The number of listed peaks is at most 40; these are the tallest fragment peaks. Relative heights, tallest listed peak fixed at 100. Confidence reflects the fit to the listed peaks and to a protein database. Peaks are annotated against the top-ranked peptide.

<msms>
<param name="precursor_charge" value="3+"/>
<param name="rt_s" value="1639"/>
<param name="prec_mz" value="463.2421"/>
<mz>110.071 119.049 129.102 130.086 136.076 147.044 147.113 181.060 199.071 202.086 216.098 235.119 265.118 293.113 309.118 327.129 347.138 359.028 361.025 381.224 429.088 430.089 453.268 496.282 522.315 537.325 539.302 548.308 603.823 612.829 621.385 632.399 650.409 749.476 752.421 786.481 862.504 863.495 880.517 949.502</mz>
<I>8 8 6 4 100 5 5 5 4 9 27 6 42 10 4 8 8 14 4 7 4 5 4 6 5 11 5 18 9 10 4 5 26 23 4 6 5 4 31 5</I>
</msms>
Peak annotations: 147.113 y1 +K, 381.224 y3 +PH, 537.325 y4 +R, 650.409 y5 +I, 749.476 y6 +V, 880.517 y7 +M, 548.308 y9^2 +SQ, 612.829 y10^2 +E, 293.113 b2 +YE, 129.102 y1-H2O, 130.086 y1-NH3, 863.495 y7-NH3, 496.282 y8-NH3^2, 539.302 y9-H2O^2, 603.823 y10-H2O^2, 265.118 a2, 216.098 internal SQ, 235.119 internal PH, 347.138 internal SQM, 110.071 H immonium, 136.076 Y immonium
Proposed sequence: YESQMVIRPHK (99%)
Modifications: none; Chemical formula: C61H98N18O17S; Precursor error: -2.4 ppm; Organism: Homo sapiens; Observed mass: 1386.704 Da; Order taken from the database: S3-Q4, P9-H10

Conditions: Source species: Homo sapiens. Fragmentation | HCD.